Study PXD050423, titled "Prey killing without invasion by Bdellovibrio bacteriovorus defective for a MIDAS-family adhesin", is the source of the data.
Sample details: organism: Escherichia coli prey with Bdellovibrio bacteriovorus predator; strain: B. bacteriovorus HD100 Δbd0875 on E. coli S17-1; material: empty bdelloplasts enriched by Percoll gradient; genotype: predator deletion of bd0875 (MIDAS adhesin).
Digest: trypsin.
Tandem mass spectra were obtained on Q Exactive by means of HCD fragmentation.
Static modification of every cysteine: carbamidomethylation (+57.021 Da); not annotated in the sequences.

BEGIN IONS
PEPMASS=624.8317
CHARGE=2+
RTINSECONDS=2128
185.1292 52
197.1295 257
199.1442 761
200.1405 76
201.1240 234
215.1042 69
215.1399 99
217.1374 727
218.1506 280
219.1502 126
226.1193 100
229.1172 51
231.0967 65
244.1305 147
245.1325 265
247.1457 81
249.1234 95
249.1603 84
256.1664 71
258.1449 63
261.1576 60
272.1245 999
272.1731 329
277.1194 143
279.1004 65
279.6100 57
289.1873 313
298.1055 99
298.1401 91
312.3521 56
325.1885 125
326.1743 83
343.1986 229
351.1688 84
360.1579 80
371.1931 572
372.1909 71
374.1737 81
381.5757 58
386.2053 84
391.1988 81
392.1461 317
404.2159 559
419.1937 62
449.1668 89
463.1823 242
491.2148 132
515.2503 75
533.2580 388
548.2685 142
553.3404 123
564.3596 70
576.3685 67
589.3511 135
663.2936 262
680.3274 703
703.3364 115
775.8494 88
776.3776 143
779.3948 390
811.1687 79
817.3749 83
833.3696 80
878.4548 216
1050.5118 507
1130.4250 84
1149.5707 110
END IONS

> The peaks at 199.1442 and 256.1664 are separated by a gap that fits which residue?
The spacing of 57.0222 matches glycine (G), whose residue mass is 57.0215.

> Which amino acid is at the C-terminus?
K (lysine).

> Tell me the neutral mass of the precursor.
1247.649 Da; that is (m/z − 1.00728) times 2.

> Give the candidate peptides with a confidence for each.
VVGDVVFEDAAK
Estimated probability: 90%
Other contenders: none in contention

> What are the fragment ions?
199.1442 b2, 200.1405 y2-H2O, 201.1240 y2-NH3, 215.1042 internal DV, 218.1506 y2, 219.1502 internal VF-CO, 247.1457 internal VF, 249.1234 internal FE-CO, 256.1664 b3, 272.1245 internal VGD, 277.1194 internal FE, 289.1873 y3, 343.1986 a4, 371.1931 b4, 386.2053 y4-H2O, 392.1461 internal FED, 404.2159 y4, 463.1823 internal FEDA, 491.2148 internal VFED, 515.2503 y5-H2O, 533.2580 y5, 663.2936 y6-NH3, 680.3274 y6, 779.3948 y7, 878.4548 y8, 1050.5118 y10, 1149.5707 y11

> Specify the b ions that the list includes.
b2, b3 and b4.

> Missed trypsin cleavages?
None present.

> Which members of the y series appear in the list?
y2, y3, y4, y5, y6, y7, y8, y10 and y11.